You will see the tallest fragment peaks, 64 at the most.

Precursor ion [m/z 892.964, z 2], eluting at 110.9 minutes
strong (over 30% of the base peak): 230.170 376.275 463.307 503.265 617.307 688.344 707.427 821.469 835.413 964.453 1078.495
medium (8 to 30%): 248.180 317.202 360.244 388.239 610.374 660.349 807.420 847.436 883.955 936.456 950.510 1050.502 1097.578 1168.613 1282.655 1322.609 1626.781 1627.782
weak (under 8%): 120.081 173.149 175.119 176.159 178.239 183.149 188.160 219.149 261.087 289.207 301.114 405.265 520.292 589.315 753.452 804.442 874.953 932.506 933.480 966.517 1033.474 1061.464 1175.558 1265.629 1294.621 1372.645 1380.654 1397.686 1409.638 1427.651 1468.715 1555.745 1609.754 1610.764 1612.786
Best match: [TMT6plex]-SADNAFENPFSK[TMT6plex], 0.99
Modifications: a TMT 6/10/11-plex tag on the N-terminus and a TMT 6/10/11-plex tag on K12 | Molecular formula: C74[13C]8H123N17[15N]2O25 | Calculated monoisotopic mass: 1783.9147 Da | Share of listed intensity explained: 86% | Protein match: PID domain-containing protein (DAB2, A0ABI8A4X8) | Measured neutral mass: 1783.913 Da
Ions assigned: immonium F 120.08; cleaved tag 230.17; a1 289.21; int ADN 301.11; b1 317.20; a2 360.24; y1 376.28; b2 388.24; y2 463.31; b3 503.27; a4 589.32; y3 610.37; b4 617.31; a5 660.35; b5 688.34; y4 707.43; y5-NH3 804.44; a6 807.42; y5 821.47; b6 835.41; p-H2O++ 883.96; y6-H2O 932.51; y6-NH3 933.48; a7 936.46; y6 950.51; b7 964.45; a8 1050.50; b8-NH3 1061.46; b8 1078.50; y7 1097.58; y8 1168.61; b9 1175.56; y9-NH3 1265.63; y9 1282.66; a10 1294.62; b10 1322.61; y10-NH3 1380.65; y10 1397.69; b11 1409.64; y11 1468.72

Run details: Taxon: Felis catus. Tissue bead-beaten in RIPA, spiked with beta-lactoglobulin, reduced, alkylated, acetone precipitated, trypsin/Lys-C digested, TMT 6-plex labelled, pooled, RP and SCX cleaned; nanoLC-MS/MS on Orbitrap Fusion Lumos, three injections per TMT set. The sample: material: kidney cortex. Digested with trypsin. Tandem mass spectra were obtained on Orbitrap Fusion Lumos.